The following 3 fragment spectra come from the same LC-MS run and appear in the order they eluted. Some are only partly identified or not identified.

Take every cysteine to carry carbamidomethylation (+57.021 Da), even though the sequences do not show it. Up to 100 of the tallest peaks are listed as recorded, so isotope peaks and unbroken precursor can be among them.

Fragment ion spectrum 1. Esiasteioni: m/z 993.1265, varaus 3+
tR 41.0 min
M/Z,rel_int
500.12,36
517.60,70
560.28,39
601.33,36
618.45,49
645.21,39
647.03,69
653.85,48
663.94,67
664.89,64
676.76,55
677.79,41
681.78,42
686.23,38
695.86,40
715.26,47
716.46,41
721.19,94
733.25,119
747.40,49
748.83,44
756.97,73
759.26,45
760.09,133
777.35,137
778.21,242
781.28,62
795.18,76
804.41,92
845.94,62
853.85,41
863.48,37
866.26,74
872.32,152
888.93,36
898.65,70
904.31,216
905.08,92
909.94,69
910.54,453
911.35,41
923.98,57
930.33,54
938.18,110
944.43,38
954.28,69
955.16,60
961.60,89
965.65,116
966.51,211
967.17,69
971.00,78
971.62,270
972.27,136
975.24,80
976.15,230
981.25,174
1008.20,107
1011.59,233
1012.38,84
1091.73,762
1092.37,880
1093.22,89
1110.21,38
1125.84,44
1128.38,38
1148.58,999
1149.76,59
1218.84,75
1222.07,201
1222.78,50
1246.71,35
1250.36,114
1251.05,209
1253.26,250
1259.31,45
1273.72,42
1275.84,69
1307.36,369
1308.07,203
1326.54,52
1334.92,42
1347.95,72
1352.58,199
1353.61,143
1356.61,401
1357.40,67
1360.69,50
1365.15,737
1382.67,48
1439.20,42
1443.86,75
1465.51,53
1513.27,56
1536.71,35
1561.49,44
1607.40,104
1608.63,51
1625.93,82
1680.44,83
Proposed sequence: TFDNGM(+15.99)ICASEQAAIVDS(+27.99)EIYDEVKK, likely
Annotated peaks: 618.45 -> y_5, 781.28 -> y_6, 1536.71 -> y_13, 1092.37 -> y_19^2+, 1148.58 -> y_20^2+, 1222.07 -> y_21^2+, 1251.05 -> y_22^2+, 1307.36 -> y_23^2+, 872.32 -> y_23^3+, 1365.15 -> y_24^2+, 910.54 -> y_24^3+, 721.19 -> b_13^2+, 756.97 -> b_14^2+, 1625.93 -> b_15, 601.33 -> y_5-NH3, 777.35 -> b_7-H2O, 778.21 -> b_7-NH3, 760.09 -> y_13-H2O^2+ or y_20-H2O^3+, 804.41 -> y_14^2+ or b_15-H2O^2+, 1356.61 -> y_24-NH3^2+ or y_24-H2O^2+

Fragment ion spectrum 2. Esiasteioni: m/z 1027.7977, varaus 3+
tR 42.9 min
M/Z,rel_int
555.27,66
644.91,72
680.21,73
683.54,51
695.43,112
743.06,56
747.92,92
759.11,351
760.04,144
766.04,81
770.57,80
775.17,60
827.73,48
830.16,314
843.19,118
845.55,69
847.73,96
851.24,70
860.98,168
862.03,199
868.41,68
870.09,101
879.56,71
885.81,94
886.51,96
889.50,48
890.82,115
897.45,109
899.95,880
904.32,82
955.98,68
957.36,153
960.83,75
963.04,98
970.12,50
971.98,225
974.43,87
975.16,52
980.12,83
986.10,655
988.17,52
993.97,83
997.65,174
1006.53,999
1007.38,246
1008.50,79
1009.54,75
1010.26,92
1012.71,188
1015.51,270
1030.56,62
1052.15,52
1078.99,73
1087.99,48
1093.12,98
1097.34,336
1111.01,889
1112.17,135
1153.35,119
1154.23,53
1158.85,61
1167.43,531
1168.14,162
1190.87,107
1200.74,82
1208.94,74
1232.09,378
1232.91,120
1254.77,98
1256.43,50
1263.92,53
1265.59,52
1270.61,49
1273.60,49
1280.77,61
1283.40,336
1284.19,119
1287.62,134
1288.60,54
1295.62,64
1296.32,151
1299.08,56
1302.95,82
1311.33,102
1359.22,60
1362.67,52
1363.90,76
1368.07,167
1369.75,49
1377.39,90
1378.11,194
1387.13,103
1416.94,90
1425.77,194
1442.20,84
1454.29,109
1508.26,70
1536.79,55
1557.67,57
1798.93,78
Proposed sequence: TPEYQELYSGDPQWVT(+27.99)ESIAGM(+15.99)AHDGR, toss-up / TPEYQELYSGDPQWVTES(+27.99)IAGM(+15.99)AHDGR, long shot
Too few site-determining ions to place the modification firmly.
Protein match: Formate acetyltransferase (C8U37_10827, A0A2T5IKY9)
Annotated peaks under the best match: 759.11 -> y_7, 830.16 -> y_8, 851.24 -> y_15^2+, 899.95 -> y_16^2+, 957.36 -> y_17^2+, 986.10 -> y_18^2+, 1111.01 -> y_20^2+, 1167.43 -> y_21^2+, 1232.09 -> y_22^2+, 1296.32 -> y_23^2+, 1377.39 -> y_24^2+, 1442.20 -> y_25^2+, 993.97 -> y_26^3+, 747.92 -> b_6, 860.98 -> b_7, 1168.14 -> b_10, 1283.40 -> b_11, 1508.26 -> b_13, 847.73 -> b_14^2+, 897.45 -> b_15^2+, 1190.87 -> b_21^2+, 1263.92 -> b_22^2+, 1368.07 -> b_24^2+, 1425.77 -> b_25^2+, 1454.29 -> b_26^2+, 890.82 -> y_16-H2O^2+, 843.19 -> b_7-H2O, 1254.77 -> b_22-H2O^2+, 760.04 -> y_7 isotope

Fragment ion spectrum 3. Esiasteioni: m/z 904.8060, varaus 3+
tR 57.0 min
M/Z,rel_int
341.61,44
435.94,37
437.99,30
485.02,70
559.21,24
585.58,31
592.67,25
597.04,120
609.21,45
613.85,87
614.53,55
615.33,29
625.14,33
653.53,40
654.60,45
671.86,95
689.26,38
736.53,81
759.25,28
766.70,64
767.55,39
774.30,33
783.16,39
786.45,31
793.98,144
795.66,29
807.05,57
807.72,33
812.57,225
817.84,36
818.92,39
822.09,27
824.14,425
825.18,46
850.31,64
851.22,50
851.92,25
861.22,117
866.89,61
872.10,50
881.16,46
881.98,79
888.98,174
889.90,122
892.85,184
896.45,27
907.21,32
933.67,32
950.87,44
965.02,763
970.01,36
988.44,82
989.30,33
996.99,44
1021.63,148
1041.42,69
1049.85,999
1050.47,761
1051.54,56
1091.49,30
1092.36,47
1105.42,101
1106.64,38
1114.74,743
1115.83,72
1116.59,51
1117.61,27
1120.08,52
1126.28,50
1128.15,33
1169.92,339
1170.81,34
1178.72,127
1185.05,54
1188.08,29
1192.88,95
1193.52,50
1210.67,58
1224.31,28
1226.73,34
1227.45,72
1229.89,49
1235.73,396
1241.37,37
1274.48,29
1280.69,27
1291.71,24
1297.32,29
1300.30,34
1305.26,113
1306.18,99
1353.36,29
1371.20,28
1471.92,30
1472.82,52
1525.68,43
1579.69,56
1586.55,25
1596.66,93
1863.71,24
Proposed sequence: IENQEGLDNIDEILKVS(+27.99)QGLMVAR, very likely
Formula: C115H194N32O41S | Protein match: Pyruvate kinase (C8U37_10753, A0A2T5ILI6)
Annotated peaks: 774.30 -> y_7, 988.44 -> y_9, 671.86 -> y_12^2+, 1471.92 -> y_13, 736.53 -> y_13^2+, 793.98 -> y_14^2+, 965.02 -> y_17^2+, 1021.63 -> y_18^2+, 1049.85 -> y_19^2+, 1114.74 -> y_20^2+, 1178.72 -> y_21^2+, 1235.73 -> y_22^2+, 824.14 -> y_22^3+, 1300.30 -> y_23^2+, 485.02 -> b_4, 1241.37 -> b_11, 1596.66 -> b_14, 970.01 -> b_17^2+, 1105.42 -> y_20-H2O^2+, 861.22 -> y_23-H2O^3+, 597.04 -> b_5-NH3, 1169.92 -> y_21-H2O^2+ or y_21-NH3^2+, 989.30 -> y_9 isotope

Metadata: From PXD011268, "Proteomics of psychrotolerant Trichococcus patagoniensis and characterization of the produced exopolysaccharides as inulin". The origin of the sample is Trichococcus patagoniensis. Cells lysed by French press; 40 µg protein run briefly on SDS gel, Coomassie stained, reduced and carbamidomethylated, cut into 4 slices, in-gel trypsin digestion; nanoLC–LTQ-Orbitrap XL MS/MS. Sample details: strain: DSM 18806T; material: cells; treatment: growth at 30 °C; extract: French press lysate, in-gel tryptic digest; fraction: gel slice a. Peptides were generated by digestion with trypsin. Fragment ions were generated by CID. The fragment scans are low resolution (about ±0.5 m/z).